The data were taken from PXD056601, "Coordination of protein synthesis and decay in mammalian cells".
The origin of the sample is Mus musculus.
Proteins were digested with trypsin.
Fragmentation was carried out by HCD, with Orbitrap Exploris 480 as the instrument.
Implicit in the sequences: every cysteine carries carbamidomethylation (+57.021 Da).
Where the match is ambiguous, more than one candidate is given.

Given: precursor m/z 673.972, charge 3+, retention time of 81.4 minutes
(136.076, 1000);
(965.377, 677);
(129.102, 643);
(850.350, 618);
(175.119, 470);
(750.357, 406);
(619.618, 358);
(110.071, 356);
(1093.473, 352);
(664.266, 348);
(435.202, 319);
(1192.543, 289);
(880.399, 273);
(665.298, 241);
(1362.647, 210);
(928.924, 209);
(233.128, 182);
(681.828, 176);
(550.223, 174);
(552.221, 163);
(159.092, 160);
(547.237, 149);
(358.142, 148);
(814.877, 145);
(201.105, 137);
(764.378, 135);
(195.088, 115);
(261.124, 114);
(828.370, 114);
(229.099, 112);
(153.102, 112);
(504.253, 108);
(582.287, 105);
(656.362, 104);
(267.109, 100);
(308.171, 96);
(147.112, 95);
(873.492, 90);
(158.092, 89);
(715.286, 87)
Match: YPMEHGIVKDWNDMER (confidence 0.99)
Modified residues: none
Chemical formula: C88H130N24O27S2
Backbone bonds with an ion: 14 of 15
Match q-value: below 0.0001
From protein: Alpha-centractin (Actr1a, P61164)
Observed mass: 2018.894 Da
Residues whose order the peaks leave open: M14-E15
Ions assigned:
136.08 imm Y
965.38 y(7)
850.35 y(6)
175.12 y(1)
750.36 y(12)^2
619.62 y(15)^3
110.07 imm H
1093.47 y(8)
664.27 y(5)
435.20 y(3)
1192.54 y(9)
880.40 y(14)^2
1362.65 y(11)
928.92 y(15)^2
233.13 a(2)
681.83 y(11)^2
550.22 y(4)
552.22 int(PMEHG)
159.09 imm W
547.24 y(8)^2
358.14 b(6)^2
814.88 y(13)^2
201.11 int(PM-CO)
195.09 int(HG)
261.12 b(2)
828.37 b(7)
229.10 int(PM)
267.11 int(EH)
308.17 int(HGI)
158.09 y(1)-NH3
715.29 b(6)